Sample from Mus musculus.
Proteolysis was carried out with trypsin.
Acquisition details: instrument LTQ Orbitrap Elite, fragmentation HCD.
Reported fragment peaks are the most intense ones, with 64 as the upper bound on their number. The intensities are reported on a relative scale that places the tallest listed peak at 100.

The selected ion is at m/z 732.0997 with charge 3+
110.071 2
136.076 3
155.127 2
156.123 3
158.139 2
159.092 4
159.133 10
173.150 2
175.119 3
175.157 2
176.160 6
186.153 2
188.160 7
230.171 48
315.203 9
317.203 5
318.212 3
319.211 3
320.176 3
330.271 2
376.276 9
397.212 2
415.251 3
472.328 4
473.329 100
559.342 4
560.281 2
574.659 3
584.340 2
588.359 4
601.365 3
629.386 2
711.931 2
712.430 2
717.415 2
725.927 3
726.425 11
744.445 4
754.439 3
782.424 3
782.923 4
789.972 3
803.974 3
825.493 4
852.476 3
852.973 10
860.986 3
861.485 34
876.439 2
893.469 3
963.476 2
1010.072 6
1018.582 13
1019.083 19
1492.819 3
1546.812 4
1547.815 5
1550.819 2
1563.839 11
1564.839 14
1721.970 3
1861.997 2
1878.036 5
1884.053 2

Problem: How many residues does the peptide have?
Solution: Length: 13 residues.

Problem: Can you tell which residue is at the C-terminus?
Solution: Residue: lysine (K).

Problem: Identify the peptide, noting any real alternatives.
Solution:
1. (+229.16)-SQRYESLK(+229.16)GVDPK(+229.16) (confidence 0.99)

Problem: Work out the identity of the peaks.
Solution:
ion	m/z
imm(Y)	136.076
cleaved tag	230.171
b1+	317.203
y1+	376.276
y2+	473.329
b3-NH3+	584.340
y3+	588.359
b3+	601.365
int(K(+229.16)GVD)	629.386
b8-NH3++	717.415
b8++	725.927
p-NH3+++	726.425
y5+	744.445
b9++	754.439
b10++	803.974
b11-H2O++	852.476
b11-NH3++	852.973
b11++	861.485
b5-NH3+	876.439
b5+	893.469
b6-NH3+	963.476
b11+	1721.970

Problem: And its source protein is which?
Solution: Large ribosomal subunit protein eL29 (Rpl29, P47915), residues 26 to 38; it is shared, with other genes numbering 1.

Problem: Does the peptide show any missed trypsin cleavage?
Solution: Yes; the enzyme missed 2, after R3 and K8.

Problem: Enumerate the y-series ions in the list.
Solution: y1, y2, y3 and y5.

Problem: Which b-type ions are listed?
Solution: b1, b3, b5, b8, b9, b10 and b11.